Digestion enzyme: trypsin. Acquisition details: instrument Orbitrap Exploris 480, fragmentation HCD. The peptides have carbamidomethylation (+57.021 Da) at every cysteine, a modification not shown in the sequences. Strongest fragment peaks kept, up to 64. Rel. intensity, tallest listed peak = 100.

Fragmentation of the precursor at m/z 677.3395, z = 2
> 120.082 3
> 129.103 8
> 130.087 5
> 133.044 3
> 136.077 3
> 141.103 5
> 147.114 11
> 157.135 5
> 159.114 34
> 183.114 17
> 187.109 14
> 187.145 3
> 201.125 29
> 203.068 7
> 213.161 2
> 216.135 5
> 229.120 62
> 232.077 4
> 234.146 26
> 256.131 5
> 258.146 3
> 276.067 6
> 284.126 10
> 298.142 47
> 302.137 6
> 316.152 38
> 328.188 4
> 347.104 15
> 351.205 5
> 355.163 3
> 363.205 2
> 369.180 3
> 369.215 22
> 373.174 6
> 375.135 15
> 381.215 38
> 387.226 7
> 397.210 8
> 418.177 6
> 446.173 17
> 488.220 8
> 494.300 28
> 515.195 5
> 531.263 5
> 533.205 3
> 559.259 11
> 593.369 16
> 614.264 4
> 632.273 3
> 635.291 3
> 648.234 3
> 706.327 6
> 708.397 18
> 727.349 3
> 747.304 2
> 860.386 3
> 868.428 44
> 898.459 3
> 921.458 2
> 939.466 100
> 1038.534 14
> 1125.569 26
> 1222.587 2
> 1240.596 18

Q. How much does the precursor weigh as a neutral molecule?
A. Evaluating 2 × (m/z − 1.00728) gives 1352.664 Da.

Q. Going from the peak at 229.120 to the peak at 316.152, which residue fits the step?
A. Difference 87.032, in line with serine (S) (residue mass 87.032).

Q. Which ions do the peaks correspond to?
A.
939.47,y8
229.12,b2
298.14,b3-18
868.43,y7
316.15,b3
381.22,y3
159.11,internal SV-28
201.13,a2
494.30,y4
1125.57,y10
234.15,y2
708.40,y6
1240.60,y11
446.17,internal VACD
593.37,y5
375.14,internal CDV
347.10,internal ACD
1038.53,y9
187.11,internal SV
147.11,y1
284.13,internal DSV-18
397.21,b4-18
488.22,internal CDVL
129.10,y1-18
203.07,internal DS
302.14,internal DSV
276.07,internal CD
373.17,internal DSVA
418.18,internal SVAC
216.14,y2-18
130.09,y1-17
328.19,internal DVL
232.08,internal AC
258.15,internal SVA
120.08,imm. F
133.04,imm. C(cam)
860.39,b8
1222.59,y11-18
363.21,y3-18
213.16,internal VL
921.46,y8-18

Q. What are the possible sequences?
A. LDSVACDVLFSK
Estimated probability: 0.99